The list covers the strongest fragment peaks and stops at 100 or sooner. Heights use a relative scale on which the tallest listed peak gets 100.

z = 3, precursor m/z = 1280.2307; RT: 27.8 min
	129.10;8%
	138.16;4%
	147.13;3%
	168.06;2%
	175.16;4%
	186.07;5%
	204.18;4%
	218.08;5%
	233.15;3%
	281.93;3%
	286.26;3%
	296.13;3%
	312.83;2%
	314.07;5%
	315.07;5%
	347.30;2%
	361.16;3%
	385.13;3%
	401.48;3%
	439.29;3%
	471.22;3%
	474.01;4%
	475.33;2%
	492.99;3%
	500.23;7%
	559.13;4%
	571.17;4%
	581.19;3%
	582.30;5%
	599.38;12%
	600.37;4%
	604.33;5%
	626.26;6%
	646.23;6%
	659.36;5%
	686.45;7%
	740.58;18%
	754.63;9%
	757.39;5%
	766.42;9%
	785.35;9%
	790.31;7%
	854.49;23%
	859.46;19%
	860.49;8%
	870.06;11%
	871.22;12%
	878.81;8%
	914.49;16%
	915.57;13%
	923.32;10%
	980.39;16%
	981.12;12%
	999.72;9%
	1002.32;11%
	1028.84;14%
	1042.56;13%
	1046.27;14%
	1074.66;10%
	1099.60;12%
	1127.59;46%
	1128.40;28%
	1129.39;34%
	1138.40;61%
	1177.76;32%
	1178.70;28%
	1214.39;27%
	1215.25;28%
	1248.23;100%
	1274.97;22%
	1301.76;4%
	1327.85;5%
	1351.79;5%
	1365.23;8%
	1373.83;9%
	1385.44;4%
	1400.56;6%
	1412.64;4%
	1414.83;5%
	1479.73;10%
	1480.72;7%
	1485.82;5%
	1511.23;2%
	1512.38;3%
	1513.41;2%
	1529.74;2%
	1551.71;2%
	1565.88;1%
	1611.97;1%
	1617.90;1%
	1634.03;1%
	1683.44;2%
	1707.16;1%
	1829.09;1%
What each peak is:
| m/z | ion |
|---|---|
| 147.13 | y1 +K |
| 218.08 | y2 +A |
| 347.30 | y3 +E |
| 475.33 | y4 +K |
| 604.33 | y5 +E |
| 1412.64 | y12 |
| 878.81 | y15++ +TEN |
| 1028.84 | y18++ +NGE |
| 1129.39 | y20++ +AE |
| 1177.76 | y21++ +P |
| 186.07 | b2 +GK |
| 314.07 | b3 +Q |
| 385.13 | b4 +A |
| 500.23 | b5 +D |
| 599.38 | b6 +V |
| 785.35 | b8 +AD |
| 1485.82 | b14 |
| 1214.39 | b23++ |
| 129.10 | y1-H2O |
| 1099.60 | y10-H2O |
| 923.32 | y17-H3PO4++ |
| 980.39 | y18-H3PO4++ |
| 1414.83 | y26-H3PO4++ |
| 168.06 | b2-H2O |
| 296.13 | b3-H2O |
| 582.30 | b6-NH3 |
| 1634.03 | b31-H3PO4++ |
| 286.26 | a3 |
| 757.39 | a8 |
| 600.37 | b6 M+1 |
Possible identities:
* GKQADVADQQTTELPAENGETENQS(+79.97)PASEEEKEAK (prob. 45%)
* GKQADVADQQTTELPAENGETENQSPAS(+79.97)EEEKEAK (prob. 40%)
* something unlisted (prob. 15%)
Positional isomers that this scan does not fully resolve.
Protein: Non-histone chromosomal protein HMG-14 (Hmgn1, P18608); Species: Mus musculus; Observed mass: 3837.670 Da

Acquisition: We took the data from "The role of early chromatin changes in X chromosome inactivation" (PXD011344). The material is from Mus musculus. Sample conditions: strain: TX1072 female embryonic stem cell line or derived clone; material: embryonic stem cell nuclear extract; extract: anti-FLAG immunoprecipitation, on-bead digest. Digestion: trypsin. Recorded with HCD fragmentation (instrument: Orbitrap Fusion). Fragments were measured at unit resolution, so match them within 0.5 m/z.